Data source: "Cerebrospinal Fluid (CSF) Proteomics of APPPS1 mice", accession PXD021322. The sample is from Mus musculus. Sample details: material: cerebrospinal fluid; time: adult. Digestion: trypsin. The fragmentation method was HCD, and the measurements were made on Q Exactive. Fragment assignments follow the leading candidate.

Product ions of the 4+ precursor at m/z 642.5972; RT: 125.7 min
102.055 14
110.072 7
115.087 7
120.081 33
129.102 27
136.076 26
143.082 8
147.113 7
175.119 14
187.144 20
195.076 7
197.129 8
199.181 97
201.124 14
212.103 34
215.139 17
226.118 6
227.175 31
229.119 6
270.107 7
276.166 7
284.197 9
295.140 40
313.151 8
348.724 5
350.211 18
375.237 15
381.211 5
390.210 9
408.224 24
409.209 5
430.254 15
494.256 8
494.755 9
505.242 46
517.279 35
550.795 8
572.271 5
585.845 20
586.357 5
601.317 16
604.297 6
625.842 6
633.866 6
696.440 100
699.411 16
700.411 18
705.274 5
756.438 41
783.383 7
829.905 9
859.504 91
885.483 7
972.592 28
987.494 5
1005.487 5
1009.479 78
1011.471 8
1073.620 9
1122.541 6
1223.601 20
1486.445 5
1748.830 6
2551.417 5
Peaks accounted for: 147.11 y1 | 517.28 y4 | 783.38 y6 | 1009.48 y8 | 505.24 y8 2+ | 1223.60 y10 | 227.18 b2 | 284.20 b3 | 1073.62 b11 | 129.10 y1-H2O | 199.18 a2 | 295.14 internal SPQ-H2O | 313.15 internal SPQ | 102.06 immonium E | 110.07 immonium H
Top hit: LLGIGGHLSPQGTLTLPEEHPC(cam)LK (confidence 90%)
Mods: carbamidomethylation on C22; Precursor mass error: +0.8 ppm; Bonds covered: 8 of 23; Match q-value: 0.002; Protein: Cadherin EGF LAG seven-pass G-type receptor 2 (Celsr2, Q9R0M0); Position in protein: 116-139; Species: Mus musculus; Precursor neutral mass: 2566.360 Da; Stretches of unproven order: I4-Q11, G12-L14, T15-L16, P17-E18, E19-H20, P21-L23